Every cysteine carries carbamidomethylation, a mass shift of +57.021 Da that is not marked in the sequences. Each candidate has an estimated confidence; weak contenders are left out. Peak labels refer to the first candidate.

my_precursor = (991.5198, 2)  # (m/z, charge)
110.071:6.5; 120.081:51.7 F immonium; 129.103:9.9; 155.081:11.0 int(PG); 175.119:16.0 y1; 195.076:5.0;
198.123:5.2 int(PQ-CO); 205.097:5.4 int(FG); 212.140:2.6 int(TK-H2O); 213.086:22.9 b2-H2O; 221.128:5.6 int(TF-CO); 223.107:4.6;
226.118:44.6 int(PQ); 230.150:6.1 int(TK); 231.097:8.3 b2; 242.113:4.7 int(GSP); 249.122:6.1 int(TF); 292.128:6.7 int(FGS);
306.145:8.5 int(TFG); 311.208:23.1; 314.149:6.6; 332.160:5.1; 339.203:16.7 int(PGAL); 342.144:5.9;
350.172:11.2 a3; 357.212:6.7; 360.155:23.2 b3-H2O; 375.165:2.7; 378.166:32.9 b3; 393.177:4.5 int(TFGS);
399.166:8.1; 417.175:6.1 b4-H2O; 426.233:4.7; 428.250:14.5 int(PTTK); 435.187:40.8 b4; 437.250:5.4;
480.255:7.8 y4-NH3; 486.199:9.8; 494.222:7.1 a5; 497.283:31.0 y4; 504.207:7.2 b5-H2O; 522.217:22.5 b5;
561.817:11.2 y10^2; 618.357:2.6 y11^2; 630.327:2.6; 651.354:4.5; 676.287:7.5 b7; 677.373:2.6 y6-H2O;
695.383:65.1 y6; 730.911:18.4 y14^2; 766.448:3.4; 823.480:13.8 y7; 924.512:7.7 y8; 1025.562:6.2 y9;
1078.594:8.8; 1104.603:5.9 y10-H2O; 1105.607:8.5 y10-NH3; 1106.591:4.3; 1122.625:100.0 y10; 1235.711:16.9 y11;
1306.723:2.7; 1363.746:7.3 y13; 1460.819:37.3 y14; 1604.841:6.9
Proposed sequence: (ac)-STFGSPGALPTTKPTPPQR
Match probability: 0.99
Mass error: -0.9 ppm
Matched intensity: 84%
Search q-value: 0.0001
Source protein: Mitochondrial copper ion transporter (NCU09809, Q7SDJ2)
Residues: 2-20
Taxon: Neurospora crassa
Precursor neutral mass: 1981.025 Da
Residues whose order the peaks leave open: S1-T2, P14-T15, P16-Q18

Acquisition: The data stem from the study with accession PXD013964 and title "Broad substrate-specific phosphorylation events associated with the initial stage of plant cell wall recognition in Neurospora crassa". Sampled organism(s): Neurospora crassa. The sample: strain: FGSC 2489; genotype: wild type; medium: Vogel's salts, pre-grown on 2% sucrose; treatment: glucomannodextrins; dose: 2 mM; time: 2 minute. Proteins were proteolysed with trypsin. Run on Q Exactive.